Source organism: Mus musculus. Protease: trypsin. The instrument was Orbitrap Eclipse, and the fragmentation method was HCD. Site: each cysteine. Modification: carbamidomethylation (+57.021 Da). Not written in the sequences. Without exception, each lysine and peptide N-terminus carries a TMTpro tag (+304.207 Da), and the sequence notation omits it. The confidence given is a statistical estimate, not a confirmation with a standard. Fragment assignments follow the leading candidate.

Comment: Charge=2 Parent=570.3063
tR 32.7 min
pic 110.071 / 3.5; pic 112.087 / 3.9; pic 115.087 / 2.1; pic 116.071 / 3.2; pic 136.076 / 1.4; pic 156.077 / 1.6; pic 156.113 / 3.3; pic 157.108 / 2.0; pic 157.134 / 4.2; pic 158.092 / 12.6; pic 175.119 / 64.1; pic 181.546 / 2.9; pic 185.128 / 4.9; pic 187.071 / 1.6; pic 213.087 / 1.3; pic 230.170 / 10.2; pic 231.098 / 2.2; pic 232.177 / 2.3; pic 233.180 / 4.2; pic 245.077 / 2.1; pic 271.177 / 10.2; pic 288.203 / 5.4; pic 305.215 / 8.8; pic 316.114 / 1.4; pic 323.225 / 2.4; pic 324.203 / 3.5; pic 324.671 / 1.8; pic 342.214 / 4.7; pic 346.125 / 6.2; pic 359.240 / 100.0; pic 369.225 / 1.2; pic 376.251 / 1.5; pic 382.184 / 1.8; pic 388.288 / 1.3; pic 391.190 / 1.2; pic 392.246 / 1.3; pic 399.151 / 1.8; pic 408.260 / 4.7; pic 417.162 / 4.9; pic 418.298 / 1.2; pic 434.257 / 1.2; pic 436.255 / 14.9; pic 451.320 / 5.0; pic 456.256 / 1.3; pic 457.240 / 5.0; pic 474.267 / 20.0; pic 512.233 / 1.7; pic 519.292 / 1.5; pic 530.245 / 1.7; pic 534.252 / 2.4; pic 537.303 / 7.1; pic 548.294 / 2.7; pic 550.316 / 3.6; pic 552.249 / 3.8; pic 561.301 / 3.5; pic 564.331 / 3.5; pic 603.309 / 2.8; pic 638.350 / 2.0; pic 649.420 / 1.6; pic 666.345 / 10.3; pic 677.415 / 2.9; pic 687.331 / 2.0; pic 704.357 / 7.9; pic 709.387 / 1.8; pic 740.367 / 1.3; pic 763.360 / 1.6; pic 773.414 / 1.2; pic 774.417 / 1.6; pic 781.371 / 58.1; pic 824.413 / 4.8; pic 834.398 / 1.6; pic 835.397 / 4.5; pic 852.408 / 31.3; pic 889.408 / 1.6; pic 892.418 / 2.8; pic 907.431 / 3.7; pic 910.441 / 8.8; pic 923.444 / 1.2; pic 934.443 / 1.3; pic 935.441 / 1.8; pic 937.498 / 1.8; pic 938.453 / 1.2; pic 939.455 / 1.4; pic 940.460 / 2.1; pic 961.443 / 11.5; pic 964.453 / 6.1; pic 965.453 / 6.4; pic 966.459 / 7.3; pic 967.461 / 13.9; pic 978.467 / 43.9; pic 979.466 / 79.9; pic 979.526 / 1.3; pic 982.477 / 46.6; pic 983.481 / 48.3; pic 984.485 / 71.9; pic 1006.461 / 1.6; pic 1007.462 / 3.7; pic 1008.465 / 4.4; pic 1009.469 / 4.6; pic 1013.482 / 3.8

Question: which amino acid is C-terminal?
Arginine, written R.

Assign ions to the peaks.
y1 +R 175.12
y2 +L 288.20
y3 +A 359.24
y4 +D 474.27
y5 +E 603.31
y6 +T 704.36
b1 +M 436.26
b2 +T 537.30
b3 +E 666.35
b4 +D 781.37
b5 +A 852.41
y1-18 157.11
y1-17 158.09
y2-17 271.18
y3-17 342.21
y4-18 456.26
y4-17 457.24
y6-17 687.33
b2-18 519.29
b4-18 763.36
b5-18 834.40
a1 408.26
a3 638.35
a5 824.41
precursor-18^2 561.30
int AL-28 157.13
int AL 185.13
int DA 187.07
int TE-18 213.09
int TE 231.10
int ED 245.08
int EDA 316.11
int TED 346.13
int TEDA 417.16
immonium R-17 112.09
tag ion 305.22

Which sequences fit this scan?
MTEDALR - very high, 99%

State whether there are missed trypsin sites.
The peptide contains none.

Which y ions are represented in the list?
y1, y2, y3, y4, y5 and y6.